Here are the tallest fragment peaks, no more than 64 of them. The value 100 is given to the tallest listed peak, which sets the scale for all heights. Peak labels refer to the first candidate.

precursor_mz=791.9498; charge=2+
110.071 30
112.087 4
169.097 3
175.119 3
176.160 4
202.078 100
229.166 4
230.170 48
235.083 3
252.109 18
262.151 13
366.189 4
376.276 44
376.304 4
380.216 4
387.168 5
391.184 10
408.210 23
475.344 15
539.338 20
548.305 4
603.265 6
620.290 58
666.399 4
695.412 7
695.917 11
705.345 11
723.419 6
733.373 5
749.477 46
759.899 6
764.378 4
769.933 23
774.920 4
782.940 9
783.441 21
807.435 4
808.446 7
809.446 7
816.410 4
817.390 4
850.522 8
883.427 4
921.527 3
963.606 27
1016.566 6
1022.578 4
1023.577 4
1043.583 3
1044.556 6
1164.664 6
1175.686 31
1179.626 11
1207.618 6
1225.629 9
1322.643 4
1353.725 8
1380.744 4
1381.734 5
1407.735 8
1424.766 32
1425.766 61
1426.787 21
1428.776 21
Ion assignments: 376.276 y1 +K(+229.16); 539.338 y2 +Y; 749.477 y4 +PL; 850.522 y5 +T; 963.606 y6 +L; 1175.686 y8 +PD; 666.399 y9^2 +R; 723.419 y10^2 +N; 252.109 b2 +HN; 408.210 b3 +R; 620.290 b5 +PD; 733.373 b6 +L; 1044.556 b9 +TPL; 1207.618 b10 +Y; 235.083 b2-NH3; 391.184 b3-NH3; 603.265 b5-NH3; 816.410 b7-H2O; 817.390 b7-NH3; 380.216 a3; 1016.566 a9; 1179.626 a10; 782.940 parent-H2O^2; 783.441 parent-NH3^2; 110.071 imm. H; 112.087 imm. R-NH3; 230.170 intact tag
Rank 1: HNRPDLTPLYK(+229.16), probability 0.99
Theoretical neutral mass: 1581.8830 Da
Precursor error: +1.3 ppm
From protein: Nucleotide sugar dehydrogenase (EU348_16750, A0A411DQT2)
Observed mass: 1581.885 Da

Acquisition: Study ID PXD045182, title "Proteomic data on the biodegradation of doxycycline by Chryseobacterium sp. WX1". Sampled organism(s): Chryseobacterium sp. P567. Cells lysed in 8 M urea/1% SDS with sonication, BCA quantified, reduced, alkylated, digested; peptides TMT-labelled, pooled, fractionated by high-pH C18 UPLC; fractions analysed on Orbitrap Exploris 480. Sample conditions: strain: WX1; material: cells; time: 24 h; medium: doxycycline degradation medium. The protease here was trypsin. Fragmentation was carried out by HCD, with Orbitrap Exploris 480 as the instrument.